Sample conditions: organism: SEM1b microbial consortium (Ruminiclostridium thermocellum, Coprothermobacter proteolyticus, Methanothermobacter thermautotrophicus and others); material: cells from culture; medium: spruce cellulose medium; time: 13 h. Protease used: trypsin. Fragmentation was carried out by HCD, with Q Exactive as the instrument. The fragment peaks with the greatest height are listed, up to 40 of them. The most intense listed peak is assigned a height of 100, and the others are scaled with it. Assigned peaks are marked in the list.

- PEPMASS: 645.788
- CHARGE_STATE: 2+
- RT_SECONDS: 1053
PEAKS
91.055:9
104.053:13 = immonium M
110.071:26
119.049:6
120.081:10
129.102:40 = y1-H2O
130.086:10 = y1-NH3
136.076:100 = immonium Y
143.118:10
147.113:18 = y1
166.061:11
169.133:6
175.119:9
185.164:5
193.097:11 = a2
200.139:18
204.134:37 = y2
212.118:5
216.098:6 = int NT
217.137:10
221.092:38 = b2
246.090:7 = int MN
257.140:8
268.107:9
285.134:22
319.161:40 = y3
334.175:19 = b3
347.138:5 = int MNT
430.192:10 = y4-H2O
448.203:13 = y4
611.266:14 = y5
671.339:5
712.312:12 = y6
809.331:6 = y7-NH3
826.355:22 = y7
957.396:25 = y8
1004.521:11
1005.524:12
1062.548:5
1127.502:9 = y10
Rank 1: YGIMNTYEN[+0.9840]GK [near certain, 99%]
Theoretical neutral mass: 1289.5598 Da
Backbone bonds with an ion: 10 of 10
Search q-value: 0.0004
From protein: Glucose-1-phosphate adenylyltransferase (glgC, A3DK82)
Taxon: Acetivibrio thermocellus
Observed mass: 1289.561 Da
Order taken from the database: none